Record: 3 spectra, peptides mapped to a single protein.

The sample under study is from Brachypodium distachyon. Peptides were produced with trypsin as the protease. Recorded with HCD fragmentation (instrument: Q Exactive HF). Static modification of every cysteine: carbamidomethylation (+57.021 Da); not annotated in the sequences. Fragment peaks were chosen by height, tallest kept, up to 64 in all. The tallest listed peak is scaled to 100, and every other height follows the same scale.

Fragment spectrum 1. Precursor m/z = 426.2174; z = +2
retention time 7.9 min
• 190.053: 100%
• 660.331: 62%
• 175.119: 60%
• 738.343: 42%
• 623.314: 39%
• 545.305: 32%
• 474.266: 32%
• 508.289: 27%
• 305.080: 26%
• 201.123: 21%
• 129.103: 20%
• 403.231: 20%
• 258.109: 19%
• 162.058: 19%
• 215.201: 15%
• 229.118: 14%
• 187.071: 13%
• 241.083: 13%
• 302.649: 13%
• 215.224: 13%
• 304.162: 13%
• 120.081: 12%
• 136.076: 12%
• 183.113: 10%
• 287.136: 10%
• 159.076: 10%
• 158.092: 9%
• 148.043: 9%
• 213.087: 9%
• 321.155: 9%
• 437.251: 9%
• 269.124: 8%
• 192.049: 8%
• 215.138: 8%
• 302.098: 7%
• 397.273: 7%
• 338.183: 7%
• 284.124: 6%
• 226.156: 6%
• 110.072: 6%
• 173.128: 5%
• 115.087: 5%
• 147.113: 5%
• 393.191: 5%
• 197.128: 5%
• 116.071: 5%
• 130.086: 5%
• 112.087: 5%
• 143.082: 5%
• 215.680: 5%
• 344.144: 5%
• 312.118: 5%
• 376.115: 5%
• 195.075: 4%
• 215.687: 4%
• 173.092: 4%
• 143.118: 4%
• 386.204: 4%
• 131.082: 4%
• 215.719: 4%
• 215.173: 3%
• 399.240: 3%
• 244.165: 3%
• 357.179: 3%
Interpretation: IDDAVYR
Confidence in the match: confident
Peak annotations:
mz,ion
112.087,imm. R-NH3
136.076,imm. Y
158.092,y1-NH3
175.119,y1
201.123,a2
229.118,b2
302.098,internal-DDA
321.155,y2-NH3
338.183,y2
344.144,b3
437.251,y3
508.289,y4
623.314,y5
738.343,y6

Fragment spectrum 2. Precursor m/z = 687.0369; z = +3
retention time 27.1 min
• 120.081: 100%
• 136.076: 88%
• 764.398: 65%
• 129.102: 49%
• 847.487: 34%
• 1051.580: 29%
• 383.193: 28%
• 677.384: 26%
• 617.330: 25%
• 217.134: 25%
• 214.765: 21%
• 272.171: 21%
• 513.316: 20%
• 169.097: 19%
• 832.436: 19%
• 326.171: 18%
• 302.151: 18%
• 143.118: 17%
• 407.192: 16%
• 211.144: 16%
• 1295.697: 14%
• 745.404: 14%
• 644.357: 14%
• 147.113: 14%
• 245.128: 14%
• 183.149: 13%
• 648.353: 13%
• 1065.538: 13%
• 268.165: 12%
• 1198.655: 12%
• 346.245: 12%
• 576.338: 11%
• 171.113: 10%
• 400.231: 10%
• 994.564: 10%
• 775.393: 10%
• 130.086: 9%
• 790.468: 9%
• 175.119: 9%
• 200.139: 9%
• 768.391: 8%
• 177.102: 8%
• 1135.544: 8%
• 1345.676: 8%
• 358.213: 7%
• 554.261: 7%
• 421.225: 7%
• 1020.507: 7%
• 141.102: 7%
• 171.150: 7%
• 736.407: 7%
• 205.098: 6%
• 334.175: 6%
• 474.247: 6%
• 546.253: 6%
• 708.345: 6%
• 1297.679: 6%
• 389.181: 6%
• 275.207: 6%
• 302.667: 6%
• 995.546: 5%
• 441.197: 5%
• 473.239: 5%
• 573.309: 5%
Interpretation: KYDPLFPFGFGLTTEAKK
Confidence in the match: confident
Peak annotations:
mz,ion
120.081,imm. F
129.102,y1-H2O
130.086,y1-NH3
136.076,imm. Y
143.118,internal-GL-CO
147.113,y1
171.113,internal-GL
177.102,internal-FG-CO
183.149,internal-PL-CO
200.139,internal-AK
205.098,internal-FG
211.144,internal-PL
217.134,internal-FP-CO
245.128,internal-FP
275.207,y2
302.151,internal-PFG
326.171,internal-DPL
346.245,y3
358.213,internal-PLF
389.181,b3-H2O
407.192,b3
473.239,internal-DPLF
576.338,y5
617.330,b5
648.353,y12(2+)
677.384,y6
736.407,a6
764.398,b6
790.468,y7
847.487,y8
994.564,y9
1051.580,y10
1065.538,b9
1198.655,y11
1295.697,y12

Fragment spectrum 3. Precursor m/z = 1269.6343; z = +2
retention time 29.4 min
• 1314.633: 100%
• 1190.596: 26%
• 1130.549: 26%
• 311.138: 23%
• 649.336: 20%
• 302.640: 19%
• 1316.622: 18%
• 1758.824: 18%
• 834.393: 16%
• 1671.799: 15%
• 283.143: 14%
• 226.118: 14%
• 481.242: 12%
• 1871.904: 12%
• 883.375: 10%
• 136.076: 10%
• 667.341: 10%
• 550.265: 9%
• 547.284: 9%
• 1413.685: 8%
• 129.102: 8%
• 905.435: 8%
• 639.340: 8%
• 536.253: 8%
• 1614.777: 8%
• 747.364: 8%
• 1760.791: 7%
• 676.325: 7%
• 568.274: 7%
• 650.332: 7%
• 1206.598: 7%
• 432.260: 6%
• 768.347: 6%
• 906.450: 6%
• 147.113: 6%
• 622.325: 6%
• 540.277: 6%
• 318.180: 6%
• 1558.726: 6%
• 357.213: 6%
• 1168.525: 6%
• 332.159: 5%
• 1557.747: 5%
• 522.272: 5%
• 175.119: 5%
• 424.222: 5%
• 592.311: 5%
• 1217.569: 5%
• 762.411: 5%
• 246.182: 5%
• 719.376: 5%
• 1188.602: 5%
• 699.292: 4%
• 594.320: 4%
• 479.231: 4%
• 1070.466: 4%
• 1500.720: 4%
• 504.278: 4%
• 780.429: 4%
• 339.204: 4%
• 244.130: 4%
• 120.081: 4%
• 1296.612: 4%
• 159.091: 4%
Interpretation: YFIGSVLSGGGSVPSPQASAEDWVK
Confidence in the match: confident
Peak annotations:
mz,ion
120.081,imm. F
129.102,y1-H2O
136.076,imm. Y
147.113,y1
159.091,imm. W
226.118,internal-PQ
244.130,internal-GSV
246.182,y2
283.143,a2
311.138,b2
318.180,internal-FIG
357.213,internal-IGSV
424.222,b3
432.260,y3
481.242,b4
540.277,a5
547.284,y4
550.265,b5-H2O
568.274,b5
649.336,b6-H2O
667.341,b6
676.325,y5
747.364,y6
762.411,b7-H2O
780.429,b7
834.393,y7
905.435,y8
1130.549,y10
1206.598,b13-H2O
1217.569,y11
1296.612,y12-H2O
1314.633,y12
1413.685,y13
1500.720,y14
1557.747,y15
1614.777,y16
1671.799,y17
1758.824,y18
1871.904,y19

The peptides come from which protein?
Beta-glucosidase (LOC100822901, I1GNA2).

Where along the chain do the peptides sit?
YFIGSVLSGGGSVPSPQASAEDWVK (70-94), IDDAVYR (363-369), KYDPLFPFGFGLTTEAKK (607-624).

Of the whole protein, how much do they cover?
Residues covered: 50; residues in the protein: 624; coverage: 8%.